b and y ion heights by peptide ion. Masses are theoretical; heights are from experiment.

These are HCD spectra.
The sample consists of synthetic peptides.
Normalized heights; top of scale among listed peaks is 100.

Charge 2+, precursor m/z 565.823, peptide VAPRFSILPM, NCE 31
150.058 1 y1
171.113 2 b2
247.111 100 y2
360.195 3 y3
658.367 1 b6
771.451 14 b7
884.535 65 b8
960.534 5 y8

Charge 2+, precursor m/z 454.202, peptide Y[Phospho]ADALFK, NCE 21
147.113 40 y1
294.181 57 y2
315.074 42 b2
407.265 29 y3
430.101 18 b3
478.302 25 y4
501.138 24 b4
593.329 100 y5
614.222 21 b5
664.366 27 y6
761.291 15 b6

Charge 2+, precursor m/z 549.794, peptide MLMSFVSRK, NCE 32
147.113 20 y1
245.132 76 b2
303.214 3 y2
318.695 3 y5²⁺
362.211 8 y6²⁺
376.172 7 b3
390.246 13 y3
427.731 31 y7²⁺
463.204 3 b4
484.273 18 y8²⁺
489.314 22 y4
636.383 29 y5
709.341 2 b6
723.415 82 y6
854.455 100 y7
952.474 4 b8
967.539 14 y8